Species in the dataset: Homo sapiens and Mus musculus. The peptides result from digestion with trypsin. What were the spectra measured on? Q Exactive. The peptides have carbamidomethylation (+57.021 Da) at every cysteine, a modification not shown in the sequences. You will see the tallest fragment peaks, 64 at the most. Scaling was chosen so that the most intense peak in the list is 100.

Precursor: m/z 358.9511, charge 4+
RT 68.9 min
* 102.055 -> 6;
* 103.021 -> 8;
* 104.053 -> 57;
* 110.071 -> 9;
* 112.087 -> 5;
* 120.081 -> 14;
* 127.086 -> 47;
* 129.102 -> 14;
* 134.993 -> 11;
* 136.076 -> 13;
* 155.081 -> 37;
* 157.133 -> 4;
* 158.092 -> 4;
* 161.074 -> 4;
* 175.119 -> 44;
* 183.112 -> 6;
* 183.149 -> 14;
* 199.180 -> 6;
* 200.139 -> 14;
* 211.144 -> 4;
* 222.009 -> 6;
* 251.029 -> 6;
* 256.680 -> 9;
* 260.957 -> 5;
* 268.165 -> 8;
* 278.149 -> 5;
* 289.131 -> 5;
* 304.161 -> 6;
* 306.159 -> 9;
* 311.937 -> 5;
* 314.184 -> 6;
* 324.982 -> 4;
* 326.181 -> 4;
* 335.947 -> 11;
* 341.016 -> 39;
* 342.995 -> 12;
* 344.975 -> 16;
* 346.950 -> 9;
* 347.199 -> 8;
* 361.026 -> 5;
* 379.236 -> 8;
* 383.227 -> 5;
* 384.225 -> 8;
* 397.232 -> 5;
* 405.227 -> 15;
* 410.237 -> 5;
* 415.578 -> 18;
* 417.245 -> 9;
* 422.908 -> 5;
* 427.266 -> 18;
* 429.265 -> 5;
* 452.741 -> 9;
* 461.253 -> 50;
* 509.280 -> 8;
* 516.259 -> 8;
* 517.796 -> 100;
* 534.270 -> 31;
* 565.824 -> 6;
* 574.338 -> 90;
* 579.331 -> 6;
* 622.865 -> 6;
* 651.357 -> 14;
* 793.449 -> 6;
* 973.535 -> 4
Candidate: MGPLINRPHLER
Match confidence: 99%
PTMs: none
Molecular formula: C62H105N21O16S
Calculated monoisotopic mass: 1431.7769 Da
Error: -1.1 ppm
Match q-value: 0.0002
Protein: 4-trimethylaminobutyraldehyde dehydrogenase (ALDH9A1, P49189)
Neutral mass: 1431.775 Da
Order not fixed by the main ion series: M1-G2, N6-R7, P8-H9
Peak annotations:
ion	m/z
immonium E	102.055
immonium M	104.053
immonium H	110.071
immonium R-NH3	112.087
int. GP-CO	127.086
int. GP	155.081
y1-NH3	158.092
a2	161.074
y1	175.119
int. PL-CO	183.149
int. PL	211.144
int. GPL	268.165
y2	304.161
y10++++	311.937
y5++	326.181
y9+++	383.227
y10+++	415.578
y3	417.245
y7-NH3++	452.741
y7++	461.253
y8-NH3++	509.280
y8++	517.796
y9-NH3++	565.824
y9++	574.338
y10++	622.865
y5	651.357